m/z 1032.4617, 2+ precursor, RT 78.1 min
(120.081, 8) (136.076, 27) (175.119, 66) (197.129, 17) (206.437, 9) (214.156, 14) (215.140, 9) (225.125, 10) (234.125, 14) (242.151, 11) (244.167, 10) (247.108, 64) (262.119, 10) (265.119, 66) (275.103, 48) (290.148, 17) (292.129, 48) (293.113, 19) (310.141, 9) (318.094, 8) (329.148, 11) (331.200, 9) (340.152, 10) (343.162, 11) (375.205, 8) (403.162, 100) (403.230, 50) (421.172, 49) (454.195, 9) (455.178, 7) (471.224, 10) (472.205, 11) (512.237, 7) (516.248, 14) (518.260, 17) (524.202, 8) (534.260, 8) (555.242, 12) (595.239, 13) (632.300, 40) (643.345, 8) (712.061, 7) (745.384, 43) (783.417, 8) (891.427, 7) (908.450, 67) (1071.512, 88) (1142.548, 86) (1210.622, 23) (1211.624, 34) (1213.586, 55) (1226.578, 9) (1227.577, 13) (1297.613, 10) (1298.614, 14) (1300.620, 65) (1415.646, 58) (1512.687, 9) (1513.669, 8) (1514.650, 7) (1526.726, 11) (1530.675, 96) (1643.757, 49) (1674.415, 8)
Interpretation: EYQLN[Deamidated]DSAAYYLNDLDR, near certain
Modified residues: deamidation on N5 | Chemical formula: C90H130N22O34 | Calculated mass: 2062.9120 Da | Precursor error: -1.5 ppm | Cleavages seen: 15 of 16 | Precursor neutral mass: 2062.909 Da | Residues whose order the peaks leave open: E1-Y2
Peak assignments:
136.076 imm Y
175.119 y1
214.156 internal QL-CO
242.151 internal QL
265.119 a2
275.103 b2-H2O
290.148 y2
292.129 internal YQ
293.113 b2
318.094 internal N[Deamidated]DS
343.162 internal LND
403.162 b3-H2O
403.230 y3
421.172 b3
472.205 internal QLN[Deamidated]D
516.248 b4-H2O
518.260 y4
534.260 b4
632.300 y5
745.384 y6
891.427 y7-NH3
908.450 y7
1071.512 y8
1142.548 y9
1213.586 y10
1300.620 y11
1415.646 y12
1530.675 y13
1643.757 y14

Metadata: The sample derives from Homo sapiens. The sample: clinical group: histologically normal; time: adult; material: frontal cortex; extract: basic reversed-phase peptide fractionation; method: basic reversed-phase fractionation, LTQ Orbitrap Elite; fraction: 02. For these spectra the fragmentation method was HCD.